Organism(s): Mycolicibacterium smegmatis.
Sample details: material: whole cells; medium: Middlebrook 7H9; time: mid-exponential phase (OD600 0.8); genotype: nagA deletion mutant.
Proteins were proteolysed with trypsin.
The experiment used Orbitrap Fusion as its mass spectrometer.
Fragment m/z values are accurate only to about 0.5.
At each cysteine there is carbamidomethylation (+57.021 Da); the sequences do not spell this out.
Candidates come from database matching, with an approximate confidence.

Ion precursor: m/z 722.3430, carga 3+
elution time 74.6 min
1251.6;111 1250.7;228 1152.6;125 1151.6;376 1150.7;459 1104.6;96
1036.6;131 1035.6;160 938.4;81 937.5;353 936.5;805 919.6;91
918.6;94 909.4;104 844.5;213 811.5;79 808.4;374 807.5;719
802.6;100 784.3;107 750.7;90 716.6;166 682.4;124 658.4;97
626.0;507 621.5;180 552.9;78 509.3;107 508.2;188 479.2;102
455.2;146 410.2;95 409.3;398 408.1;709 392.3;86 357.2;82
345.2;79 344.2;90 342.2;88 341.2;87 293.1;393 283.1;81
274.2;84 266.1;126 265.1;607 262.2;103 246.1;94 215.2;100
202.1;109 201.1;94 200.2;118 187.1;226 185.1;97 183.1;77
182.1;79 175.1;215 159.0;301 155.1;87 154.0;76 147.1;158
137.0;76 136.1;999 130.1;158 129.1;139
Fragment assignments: 129.1 = y1-H2O, 130.1 = y1-NH3, 136.1 = immonium Y, 147.1 = y1, 159.0 = immonium W, 182.1 = b2-H2O, 200.2 = b2, 262.2 = y2, 341.2 = b4-NH3, 408.1 = y3-NH3, 455.2 = y7++ or y11+++, 508.2 = y4-H2O, 626.0 = y10++, 682.4 = y11++, 716.6 = parent-H2O+++, 784.3 = b7-H2O, 909.4 = y7, 1250.7 = y10, 1251.6 = y10 iso1
Possible sequences:
* QAASWEELPEDIRNTYDK: 90%
PTMs: none; Calculated monoisotopic mass: 2164.0073 Da; Explained intensity: 35%; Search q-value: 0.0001; Protein: FeS assembly protein SufB (sufB, A0QWZ9); Species: Mycolicibacterium smegmatis